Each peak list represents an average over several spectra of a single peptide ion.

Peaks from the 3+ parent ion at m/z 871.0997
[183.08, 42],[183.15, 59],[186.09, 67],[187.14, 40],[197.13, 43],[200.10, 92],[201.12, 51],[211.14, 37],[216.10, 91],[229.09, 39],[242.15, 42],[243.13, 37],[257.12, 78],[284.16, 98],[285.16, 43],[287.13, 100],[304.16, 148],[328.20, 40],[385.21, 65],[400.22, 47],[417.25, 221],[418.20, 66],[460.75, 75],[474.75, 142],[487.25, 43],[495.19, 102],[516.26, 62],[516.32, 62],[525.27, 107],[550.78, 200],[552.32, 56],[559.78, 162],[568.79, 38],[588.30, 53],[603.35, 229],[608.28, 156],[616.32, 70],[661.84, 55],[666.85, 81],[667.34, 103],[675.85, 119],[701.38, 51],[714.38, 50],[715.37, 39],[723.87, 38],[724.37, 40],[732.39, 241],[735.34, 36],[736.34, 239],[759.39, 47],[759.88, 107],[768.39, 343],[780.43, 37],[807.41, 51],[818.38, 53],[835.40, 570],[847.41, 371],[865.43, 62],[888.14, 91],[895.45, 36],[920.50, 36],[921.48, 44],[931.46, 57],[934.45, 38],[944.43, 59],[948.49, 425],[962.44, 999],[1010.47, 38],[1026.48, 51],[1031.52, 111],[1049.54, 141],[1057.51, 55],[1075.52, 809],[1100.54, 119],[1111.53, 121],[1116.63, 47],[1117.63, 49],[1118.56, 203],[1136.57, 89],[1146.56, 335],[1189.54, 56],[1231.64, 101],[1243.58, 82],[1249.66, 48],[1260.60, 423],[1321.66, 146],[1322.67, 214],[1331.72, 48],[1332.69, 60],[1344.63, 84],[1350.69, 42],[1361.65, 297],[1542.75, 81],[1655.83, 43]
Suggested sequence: NNEHIQVITSLTN(deam)ALDDESVIER
Confidence in the match: 99%
Alternative assignments: -
Molecular formula: C109H179N31O43
Calculated monoisotopic mass: 2610.2773 Da
Bonds covered: 19 of 22
Organism: Escherichia coli
Explained peaks: 304.16 (y2), 417.25 (y3), 516.32 (y4), 603.35 (y5), 732.39 (y6), 847.41 (y7), 962.44 (y8), 1075.52 (y9), 1146.56 (y10), 229.09 (b2), 495.19 (b4), 608.28 (b5), 736.34 (b6), 835.40 (b7), 418.20 (b7²⁺), 948.49 (b8), 474.75 (b8²⁺), 1049.54 (b9), 525.27 (b9²⁺), 1136.57 (b10), 568.79 (b10²⁺), 1249.66 (b11), 1350.69 (b12), 675.85 (b12²⁺), 287.13 (y2-NH3), 400.22 (y3-NH3), 714.38 (y6-H2O), 715.37 (y6-NH3), 944.43 (y8-H2O), 1057.51 (y9-H2O), 1243.58 (y11-H2O), 1344.63 (y12-H2O), 818.38 (b7-NH3), 931.46 (b8-NH3), 1031.52 (b9-H2O), 516.26 (b9-H2O²⁺), 1118.56 (b10-H2O), 559.78 (b10-H2O²⁺), 1231.64 (b11-H2O), 616.32 (b11-H2O²⁺), 1332.69 (b12-H2O), 666.85 (b12-H2O²⁺), 667.34 (b12-NH3²⁺), 724.37 (b13-H2O²⁺), 759.88 (b14-H2O²⁺), 807.41 (a7), 920.50 (a8), 201.12 (int SL), 242.15 (int IQ), 243.13 (int IE)

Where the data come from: The sample analysed here came from Escherichia coli. Fragmentation: HCD.